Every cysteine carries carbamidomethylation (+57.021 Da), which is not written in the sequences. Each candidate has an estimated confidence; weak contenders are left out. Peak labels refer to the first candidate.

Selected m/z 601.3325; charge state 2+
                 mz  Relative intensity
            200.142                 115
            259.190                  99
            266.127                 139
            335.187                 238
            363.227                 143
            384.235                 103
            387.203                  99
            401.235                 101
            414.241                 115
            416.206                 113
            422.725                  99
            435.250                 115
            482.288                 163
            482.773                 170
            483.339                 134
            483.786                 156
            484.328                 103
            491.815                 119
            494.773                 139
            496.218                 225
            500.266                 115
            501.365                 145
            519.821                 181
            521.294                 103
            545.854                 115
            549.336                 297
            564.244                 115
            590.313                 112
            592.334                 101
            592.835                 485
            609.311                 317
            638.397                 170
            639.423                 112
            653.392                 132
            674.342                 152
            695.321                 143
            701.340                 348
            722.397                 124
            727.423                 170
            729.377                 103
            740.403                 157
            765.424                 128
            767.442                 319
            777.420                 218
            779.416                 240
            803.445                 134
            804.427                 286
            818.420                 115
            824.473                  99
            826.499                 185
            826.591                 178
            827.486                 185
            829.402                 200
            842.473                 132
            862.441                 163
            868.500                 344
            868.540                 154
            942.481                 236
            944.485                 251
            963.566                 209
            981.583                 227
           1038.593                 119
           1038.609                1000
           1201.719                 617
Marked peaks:
482.288 → y8-H2O^2
482.773 → y8-NH3^2
592.334 → prec-H2O^2
638.397 → y5
701.340 → b6
767.442 → y6
829.402 → b7
868.500 → y7
942.481 → b8
963.566 → y8-H2O
981.583 → y8
1038.593 → y9
Peptide matches: {"YGLTEHQLLK": 0.99}
Calculated mass: 1200.6503 Da; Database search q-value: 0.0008; Species: Arabidopsis thaliana; Measured neutral mass: 1200.650 Da; Specificity: one end was not made by the enzyme

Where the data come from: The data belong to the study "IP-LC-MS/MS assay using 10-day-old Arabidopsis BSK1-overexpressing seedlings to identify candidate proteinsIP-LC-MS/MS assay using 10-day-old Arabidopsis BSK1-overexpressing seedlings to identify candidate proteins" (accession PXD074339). Sample: Arabidopsis thaliana. Experimental condition: material: seedlings; time: 10 days; extract: anti-GFP immunoprecipitation. Protease: trypsin. The fragmentation method was CID, and the measurements were made on timsTOF Pro.